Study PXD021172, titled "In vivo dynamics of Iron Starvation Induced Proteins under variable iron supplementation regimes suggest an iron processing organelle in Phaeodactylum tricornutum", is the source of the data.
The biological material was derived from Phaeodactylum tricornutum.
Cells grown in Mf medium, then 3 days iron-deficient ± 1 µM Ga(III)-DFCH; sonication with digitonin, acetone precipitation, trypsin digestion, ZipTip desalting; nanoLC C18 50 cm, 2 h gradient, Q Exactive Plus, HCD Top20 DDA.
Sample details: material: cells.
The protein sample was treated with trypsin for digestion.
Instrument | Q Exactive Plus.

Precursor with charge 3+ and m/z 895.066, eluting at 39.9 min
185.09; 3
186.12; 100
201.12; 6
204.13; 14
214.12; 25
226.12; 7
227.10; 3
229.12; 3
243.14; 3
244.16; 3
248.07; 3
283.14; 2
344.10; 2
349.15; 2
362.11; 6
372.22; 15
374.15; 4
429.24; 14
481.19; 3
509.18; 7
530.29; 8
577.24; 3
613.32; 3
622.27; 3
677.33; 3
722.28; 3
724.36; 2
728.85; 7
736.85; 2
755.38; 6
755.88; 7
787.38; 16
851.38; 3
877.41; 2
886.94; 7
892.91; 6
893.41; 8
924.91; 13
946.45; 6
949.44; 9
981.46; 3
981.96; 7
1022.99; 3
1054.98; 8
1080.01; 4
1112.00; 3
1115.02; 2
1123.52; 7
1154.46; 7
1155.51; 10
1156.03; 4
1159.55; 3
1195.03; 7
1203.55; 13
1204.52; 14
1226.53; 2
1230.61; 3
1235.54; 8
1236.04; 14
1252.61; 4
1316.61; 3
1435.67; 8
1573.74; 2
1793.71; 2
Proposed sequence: [Carbamidomethyl]-GVC[Carbamidomethyl]SNFLC[Carbamidomethyl]DTRPGEEVQM[Oxidation]TGPAGK - favoured, 65% / [Carbamidomethyl]-GVC[Carbamidomethyl]SNFLC[Carbamidomethyl]DTRP[Oxidation]GEEVQMTGPAGK - outside chance, 5%
Fragment matches (top candidate): y2 +GK = 204.13, y4 +PA = 372.22, y5 +G = 429.24, y6 +T = 530.29, y7 +M[Oxidation] = 677.33, y13 = 1316.61, y14++ +R = 736.85, y15 +T = 1573.74, y15++ = 787.38, y17++ +C[Carbamidomethyl]D = 924.91, y18++ +L = 981.46, y19++ +F = 1054.98, y20++ +N = 1112.00, y21++ +S = 1155.51, y22++ +C[Carbamidomethyl] = 1235.54, b2 +[Carbamidomethyl]-GV = 214.12, b3 +C[Carbamidomethyl] = 374.15, b6 +SNF = 722.28, y13-CH4SO = 1252.61, y15-CH4SO++ = 755.38, y17-CH4SO++ = 892.91, y19-CH4SO++ = 1022.99, y20-CH4SO++ = 1080.01, y21-CH4SO++ = 1123.52, y22-H2O++ = 1226.53, a2 = 186.12, EV-CO internal = 201.12, GPA internal = 226.12, EV internal = 229.12, C[Carbamidomethyl]S internal = 248.07, GPAG internal = 283.14, C[Carbamidomethyl]SN-H2O internal = 344.10, SNF internal = 349.15, C[Carbamidomethyl]SN internal = 362.11, C[Carbamidomethyl]SNF internal = 509.18, y15-CH4SO++ isotope = 755.88, y17-CH4SO++ isotope = 893.41, y18++ isotope = 981.96, y22++ isotope = 1236.04